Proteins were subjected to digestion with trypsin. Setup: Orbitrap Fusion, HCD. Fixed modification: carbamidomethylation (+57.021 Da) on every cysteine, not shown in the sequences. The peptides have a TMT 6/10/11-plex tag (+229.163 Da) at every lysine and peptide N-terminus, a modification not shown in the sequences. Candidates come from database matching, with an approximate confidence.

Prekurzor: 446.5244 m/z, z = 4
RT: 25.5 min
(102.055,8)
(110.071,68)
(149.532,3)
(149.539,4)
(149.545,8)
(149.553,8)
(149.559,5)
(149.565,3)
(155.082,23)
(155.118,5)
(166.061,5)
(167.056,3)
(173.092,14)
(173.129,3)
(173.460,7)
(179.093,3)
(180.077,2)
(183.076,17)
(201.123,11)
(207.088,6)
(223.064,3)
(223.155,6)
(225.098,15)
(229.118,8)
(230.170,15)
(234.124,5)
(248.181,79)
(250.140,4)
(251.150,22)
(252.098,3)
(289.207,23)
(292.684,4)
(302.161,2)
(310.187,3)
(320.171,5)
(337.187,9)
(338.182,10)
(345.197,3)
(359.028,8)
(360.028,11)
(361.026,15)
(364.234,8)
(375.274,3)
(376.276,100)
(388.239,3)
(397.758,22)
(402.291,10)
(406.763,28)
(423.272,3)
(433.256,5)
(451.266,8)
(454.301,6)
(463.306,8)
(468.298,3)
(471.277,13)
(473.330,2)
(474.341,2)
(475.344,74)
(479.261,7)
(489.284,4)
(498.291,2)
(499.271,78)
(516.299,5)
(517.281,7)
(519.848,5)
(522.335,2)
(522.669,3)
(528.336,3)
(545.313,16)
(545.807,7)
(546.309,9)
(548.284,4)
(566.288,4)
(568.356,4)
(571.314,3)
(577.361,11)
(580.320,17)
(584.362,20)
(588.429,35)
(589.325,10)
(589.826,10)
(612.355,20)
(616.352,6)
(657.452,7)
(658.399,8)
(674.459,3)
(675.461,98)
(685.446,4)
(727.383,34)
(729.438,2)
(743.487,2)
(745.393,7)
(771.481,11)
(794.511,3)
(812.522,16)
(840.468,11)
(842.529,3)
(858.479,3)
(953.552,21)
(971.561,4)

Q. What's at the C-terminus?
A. Lysine [K].

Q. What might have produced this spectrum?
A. {"EASIDILHSIVK": "99%"}

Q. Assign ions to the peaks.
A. {"376.28": "y1", "475.34": "y2", "588.43": "y3", "675.46": "y4", "812.52": "y5", "406.76": "y5^2", "463.31": "y6^2", "519.85": "y7^2", "577.36": "y8^2", "517.28": "b3", "745.39": "b5", "858.48": "b6", "971.56": "b7", "657.45": "y4-18", "794.51": "y5-18", "397.76": "y5-18^2", "454.30": "y6-18^2", "568.36": "y8-18^2", "499.27": "b3-18", "612.36": "b4-18", "727.38": "b5-18", "840.47": "b6-18", "953.55": "b7-18", "545.81": "b8-18^2", "589.33": "b9-18^2", "489.28": "a3", "173.13": "int SI-28", "201.12": "int SI", "207.09": "int HS-18", "223.16": "int LH-28", "225.10": "int HS", "229.12": "int ID", "251.15": "int LH", "320.17": "int LHS-18", "338.18": "int LHS", "364.23": "int ILH", "451.27": "int ILHS", "479.26": "int DILH", "102.06": "imm. E", "110.07": "imm. H", "230.17": "whole tag", "546.31": "b8-18^2 M+1", "589.83": "b9-18^2 M+1"}

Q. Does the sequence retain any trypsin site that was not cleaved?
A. No missed cleavages.